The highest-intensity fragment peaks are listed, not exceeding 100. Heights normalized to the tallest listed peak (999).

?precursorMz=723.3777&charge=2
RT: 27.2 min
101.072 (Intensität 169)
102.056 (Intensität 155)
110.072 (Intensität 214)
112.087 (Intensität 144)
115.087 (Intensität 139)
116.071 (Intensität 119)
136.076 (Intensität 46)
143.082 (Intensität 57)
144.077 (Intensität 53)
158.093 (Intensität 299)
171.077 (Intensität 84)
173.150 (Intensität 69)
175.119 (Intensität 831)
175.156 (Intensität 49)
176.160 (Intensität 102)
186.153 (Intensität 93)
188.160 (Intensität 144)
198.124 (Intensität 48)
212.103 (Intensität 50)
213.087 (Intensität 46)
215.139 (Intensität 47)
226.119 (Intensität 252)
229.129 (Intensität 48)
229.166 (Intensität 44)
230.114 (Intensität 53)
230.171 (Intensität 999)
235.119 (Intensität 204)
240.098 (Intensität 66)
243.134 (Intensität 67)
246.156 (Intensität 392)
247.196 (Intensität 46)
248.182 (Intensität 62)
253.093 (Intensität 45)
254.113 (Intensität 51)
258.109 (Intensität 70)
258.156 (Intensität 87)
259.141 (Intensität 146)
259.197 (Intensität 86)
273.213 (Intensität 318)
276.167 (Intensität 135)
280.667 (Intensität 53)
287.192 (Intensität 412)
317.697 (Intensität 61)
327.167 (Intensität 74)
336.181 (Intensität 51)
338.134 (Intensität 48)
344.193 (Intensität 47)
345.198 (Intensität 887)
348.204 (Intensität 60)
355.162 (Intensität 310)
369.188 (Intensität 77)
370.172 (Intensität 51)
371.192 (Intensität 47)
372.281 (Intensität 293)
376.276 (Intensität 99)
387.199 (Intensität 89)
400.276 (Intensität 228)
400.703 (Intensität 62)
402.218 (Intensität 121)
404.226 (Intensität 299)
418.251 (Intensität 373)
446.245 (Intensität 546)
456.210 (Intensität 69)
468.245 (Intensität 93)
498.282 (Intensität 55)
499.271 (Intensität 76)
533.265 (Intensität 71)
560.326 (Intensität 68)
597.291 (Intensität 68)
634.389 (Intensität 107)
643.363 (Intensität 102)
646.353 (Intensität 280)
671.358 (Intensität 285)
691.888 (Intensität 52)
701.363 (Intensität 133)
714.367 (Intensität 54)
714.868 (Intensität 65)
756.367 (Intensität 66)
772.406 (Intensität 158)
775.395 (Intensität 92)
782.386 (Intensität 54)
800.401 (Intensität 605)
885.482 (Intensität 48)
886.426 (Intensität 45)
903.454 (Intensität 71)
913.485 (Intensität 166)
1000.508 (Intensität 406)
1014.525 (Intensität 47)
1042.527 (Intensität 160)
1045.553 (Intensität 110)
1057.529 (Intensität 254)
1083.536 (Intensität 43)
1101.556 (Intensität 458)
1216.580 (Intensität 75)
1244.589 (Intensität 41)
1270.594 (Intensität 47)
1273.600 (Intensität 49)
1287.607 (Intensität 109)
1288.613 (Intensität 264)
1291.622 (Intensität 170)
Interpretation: (+229.16)-DTPQELEQTR
How sure: very strong
Other contenders: none
Modifications: a TMT 6/10/11-plex tag on the N-terminus; Elemental formula: C57[13C]4H101N16[15N]O23; Calculated monoisotopic mass: 1444.7361 Da; Share of listed intensity explained: 62%; Bonds covered: 9 of 9; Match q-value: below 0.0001; Source protein: Cullin-2 (Cul2, Q9D4H8); Neutral mass: 1444.741 Da
Assigned peaks: 101.072 imm Q, 102.056 imm E, 112.087 imm R-NH3, 158.093 y1-NH3, 175.119 y1, 198.124 PQ-CO internal, 212.103 QT-H2O internal, 215.139 EL-CO internal, 226.119 PQ internal, 230.114 QT internal, 230.171 whole tag, 240.098 QE-H2O internal, 243.134 EL internal, 258.109 QE internal, 258.156 y2-H2O, 259.141 y2-NH3, 276.167 y2, 327.167 TPQ internal, 345.198 b1, 355.162 PQE internal, 371.192 QEL internal, 387.199 y3-NH3, 404.226 y3, 418.251 a2, 446.245 b2, 456.210 TPQE internal, 468.245 PQEL internal, 533.265 y4, 597.291 PQELE internal, 643.363 a4, 646.353 y5, 671.358 b4, 714.367 p-H2O 2+, 714.868 p-NH3 2+, 772.406 a5, 775.395 y6, 782.386 b5-H2O, 800.401 b5, 886.426 y7-NH3, 903.454 y7, 913.485 b6, 1000.508 y8, 1042.527 b7, 1083.536 y9-H2O, 1101.556 y9

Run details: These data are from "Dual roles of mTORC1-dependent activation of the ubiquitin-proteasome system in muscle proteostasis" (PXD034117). The sample was obtained from Mus musculus. Digestion enzyme: trypsin. Analysis was carried out on Q Exactive HF.